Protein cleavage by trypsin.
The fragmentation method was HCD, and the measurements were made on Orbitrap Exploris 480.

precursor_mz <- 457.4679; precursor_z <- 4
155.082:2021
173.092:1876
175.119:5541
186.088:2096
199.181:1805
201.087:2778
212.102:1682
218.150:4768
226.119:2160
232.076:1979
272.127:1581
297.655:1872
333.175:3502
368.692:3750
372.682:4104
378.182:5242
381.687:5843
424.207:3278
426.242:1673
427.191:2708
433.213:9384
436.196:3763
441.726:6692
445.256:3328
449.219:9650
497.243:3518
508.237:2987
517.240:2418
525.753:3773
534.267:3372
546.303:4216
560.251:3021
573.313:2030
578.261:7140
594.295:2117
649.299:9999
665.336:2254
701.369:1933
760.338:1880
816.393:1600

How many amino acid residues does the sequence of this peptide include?
Length: 17 residues.

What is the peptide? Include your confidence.
NKDVHAAEQGQAEAC(+57.02)AK
Assignment confidence: 99%
Runners-up: none

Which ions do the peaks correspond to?
649.299 y6, 449.219 y4, 433.213 b8++, 578.261 y5, 378.182 y3, 218.150 y2, 525.753 b10++, 368.692 b7++, 497.243 b9++, 333.175 b6++, 424.207 b8-H2O++, 560.251 y5-H2O, 201.087 int(AE), 517.240 b10-NH3++, 665.336 b6, 226.119 b2-NH3, 594.295 b5, 186.088 int(QG), 232.076 int(AC(+57.02)), 760.338 y7-NH3, 173.092 int(AE-CO), 297.655 b5++, 272.127 int(AAE)

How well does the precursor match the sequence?
We calculate m/z 457.4667, so the error is +2.6 ppm.

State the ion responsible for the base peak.
Identity of m/z 649.299: y6 - the last 6 residues (AEACAK), charge 1+.

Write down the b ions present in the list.
b5, b6, b7, b8, b9 and b10.